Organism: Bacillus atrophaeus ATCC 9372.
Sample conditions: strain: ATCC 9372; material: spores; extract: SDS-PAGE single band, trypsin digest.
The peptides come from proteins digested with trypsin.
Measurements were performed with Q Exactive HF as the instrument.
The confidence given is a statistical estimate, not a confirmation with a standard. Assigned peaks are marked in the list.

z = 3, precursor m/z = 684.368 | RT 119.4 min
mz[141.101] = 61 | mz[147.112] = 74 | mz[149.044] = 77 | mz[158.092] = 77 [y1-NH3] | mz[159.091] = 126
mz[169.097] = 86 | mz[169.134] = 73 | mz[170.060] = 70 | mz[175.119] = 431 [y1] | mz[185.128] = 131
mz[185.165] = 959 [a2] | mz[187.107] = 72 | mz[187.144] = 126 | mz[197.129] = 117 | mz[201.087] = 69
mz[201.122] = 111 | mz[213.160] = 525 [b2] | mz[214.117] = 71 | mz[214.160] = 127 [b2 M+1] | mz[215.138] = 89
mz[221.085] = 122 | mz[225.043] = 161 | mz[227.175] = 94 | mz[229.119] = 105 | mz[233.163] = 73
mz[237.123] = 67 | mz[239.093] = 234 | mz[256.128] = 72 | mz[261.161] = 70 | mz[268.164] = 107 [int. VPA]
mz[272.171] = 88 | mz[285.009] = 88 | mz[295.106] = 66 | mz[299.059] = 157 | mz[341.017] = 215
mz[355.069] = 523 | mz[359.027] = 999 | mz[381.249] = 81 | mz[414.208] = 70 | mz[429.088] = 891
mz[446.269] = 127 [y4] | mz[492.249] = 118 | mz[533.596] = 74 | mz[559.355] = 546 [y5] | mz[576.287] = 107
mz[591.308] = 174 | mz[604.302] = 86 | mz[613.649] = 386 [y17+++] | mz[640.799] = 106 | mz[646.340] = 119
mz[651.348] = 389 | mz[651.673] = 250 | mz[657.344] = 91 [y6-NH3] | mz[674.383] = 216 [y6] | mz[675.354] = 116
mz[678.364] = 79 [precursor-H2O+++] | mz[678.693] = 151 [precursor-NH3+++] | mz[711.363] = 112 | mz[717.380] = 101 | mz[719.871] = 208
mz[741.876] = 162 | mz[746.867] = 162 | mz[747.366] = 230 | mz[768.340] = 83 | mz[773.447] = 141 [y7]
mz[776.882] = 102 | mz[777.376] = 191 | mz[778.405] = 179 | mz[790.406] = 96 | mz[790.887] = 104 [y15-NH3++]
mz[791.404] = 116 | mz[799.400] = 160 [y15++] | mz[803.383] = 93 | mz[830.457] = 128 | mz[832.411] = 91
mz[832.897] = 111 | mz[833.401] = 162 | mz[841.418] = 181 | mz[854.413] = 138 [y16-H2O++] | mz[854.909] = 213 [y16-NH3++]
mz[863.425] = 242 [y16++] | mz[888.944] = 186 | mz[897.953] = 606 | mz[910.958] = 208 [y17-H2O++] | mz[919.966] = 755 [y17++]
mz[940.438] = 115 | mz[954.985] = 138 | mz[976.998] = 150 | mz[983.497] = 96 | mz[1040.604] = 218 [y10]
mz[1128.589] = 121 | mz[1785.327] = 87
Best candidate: VILQDFTGVPAVVDLASLR with a calcium ion in place of two protons (+37.947 Da) (unlocalised) [very likely, 90%]
Source protein: Aconitate hydratase (BATR1942_07030, A0ABM5LX00)
Precursor neutral mass: 2050.082 Da